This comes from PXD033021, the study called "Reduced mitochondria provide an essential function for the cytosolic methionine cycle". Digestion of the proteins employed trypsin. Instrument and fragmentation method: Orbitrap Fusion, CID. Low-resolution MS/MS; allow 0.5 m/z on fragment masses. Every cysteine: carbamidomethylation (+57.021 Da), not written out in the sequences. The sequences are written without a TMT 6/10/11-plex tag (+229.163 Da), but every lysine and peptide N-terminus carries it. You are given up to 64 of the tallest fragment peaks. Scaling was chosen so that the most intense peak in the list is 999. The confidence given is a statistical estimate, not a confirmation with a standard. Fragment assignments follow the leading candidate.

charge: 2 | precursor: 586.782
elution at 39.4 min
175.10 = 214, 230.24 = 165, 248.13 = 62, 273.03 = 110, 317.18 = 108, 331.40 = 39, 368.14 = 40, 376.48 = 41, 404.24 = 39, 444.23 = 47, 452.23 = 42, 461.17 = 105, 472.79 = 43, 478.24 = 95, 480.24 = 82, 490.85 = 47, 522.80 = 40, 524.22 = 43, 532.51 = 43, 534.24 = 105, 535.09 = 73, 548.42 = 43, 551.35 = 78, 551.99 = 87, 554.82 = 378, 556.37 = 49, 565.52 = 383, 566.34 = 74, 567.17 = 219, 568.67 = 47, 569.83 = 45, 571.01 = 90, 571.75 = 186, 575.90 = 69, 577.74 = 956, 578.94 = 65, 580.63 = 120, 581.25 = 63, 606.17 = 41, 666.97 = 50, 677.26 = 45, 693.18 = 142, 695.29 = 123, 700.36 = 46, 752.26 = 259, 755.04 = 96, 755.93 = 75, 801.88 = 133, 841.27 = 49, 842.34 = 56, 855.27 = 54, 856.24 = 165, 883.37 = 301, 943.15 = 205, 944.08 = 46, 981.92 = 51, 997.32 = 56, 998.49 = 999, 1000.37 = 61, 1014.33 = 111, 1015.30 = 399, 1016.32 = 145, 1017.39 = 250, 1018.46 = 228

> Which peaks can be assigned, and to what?
998.49 b7, 577.74 precursor-H2O²⁺, 883.37 b6, 752.26 b5, 567.17 b3, 175.10 y1, 856.24 y7, 693.18 y6, 695.29 b4, 273.03 y2-NH3, 317.18 b1, 461.17 y4-NH3, 478.24 y4, 480.24 b2, 677.26 b4-H2O, 452.23 a2, 606.17 y5, 404.24 y3-NH3

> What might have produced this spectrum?
SYSQGMDR (near certain, 99%)